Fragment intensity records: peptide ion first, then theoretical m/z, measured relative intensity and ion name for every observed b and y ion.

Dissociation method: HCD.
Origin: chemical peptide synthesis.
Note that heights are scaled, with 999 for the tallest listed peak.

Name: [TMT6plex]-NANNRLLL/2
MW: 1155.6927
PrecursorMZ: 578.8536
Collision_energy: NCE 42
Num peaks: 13
132.102 120 y(1)
245.186 310 y(2)
344.213 889 b(1)
400.222 999 b(5)^2
415.250 509 b(2)
456.764 240 b(6)^2
513.306 150 b(7)^2
514.371 60 y(4)
529.293 629 b(3)
628.414 70 y(5)
643.336 450 b(4)
742.457 100 y(6)
813.494 210 y(7)

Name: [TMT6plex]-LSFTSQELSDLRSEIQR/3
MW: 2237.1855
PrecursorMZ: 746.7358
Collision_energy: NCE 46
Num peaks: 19
175.119 999 y(1)
303.178 150 y(2)
343.254 519 b(1)
394.722 60 y(6)^2
416.262 300 y(3)
430.286 699 b(2)
451.264 699 y(7)^2
508.778 20 y(8)^2
545.304 90 y(4)
577.355 410 b(3)
608.836 30 y(10)^2
632.336 370 y(5)
678.402 320 b(4)
765.434 150 b(5)
831.426 10 y(14)^2
893.493 120 b(6)
901.521 40 y(7)
948.477 20 y(16)^2
1022.536 90 b(7)

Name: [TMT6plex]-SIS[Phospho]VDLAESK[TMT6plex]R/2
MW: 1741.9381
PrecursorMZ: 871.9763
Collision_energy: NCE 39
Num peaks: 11
175.119 559 y(1)
317.202 999 b(1)
430.286 290 b(2)
466.790 210 y(6)^2
532.377 130 y(2)
619.409 420 y(3)
748.451 160 y(4)
819.489 130 y(5)
932.573 759 y(6)
1047.600 170 y(7)
1146.668 90 y(8)

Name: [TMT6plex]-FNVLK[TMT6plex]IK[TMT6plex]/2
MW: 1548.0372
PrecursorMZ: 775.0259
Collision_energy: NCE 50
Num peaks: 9
376.276 240 y(1)
377.239 430 b(1)
489.360 150 y(2)
491.282 999 b(2)
590.350 410 b(3)
703.434 190 b(4)
846.618 50 y(3)
959.702 30 y(4)
1060.692 30 b(5)

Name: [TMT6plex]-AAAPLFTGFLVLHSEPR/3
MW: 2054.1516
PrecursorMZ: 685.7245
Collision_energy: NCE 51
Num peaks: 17
175.119 170 y(1)
272.172 420 y(2)
301.207 210 b(1)
313.156 20 y(5)^2
372.244 470 b(2)
401.214 10 y(3)
419.233 20 y(7)^2
443.282 999 b(3)
488.246 60 y(4)
540.334 120 b(4)
625.305 50 y(5)
653.418 330 b(5)
738.389 30 y(6)
800.487 30 b(6)
837.458 20 y(7)
901.534 10 b(7)
958.556 20 b(8)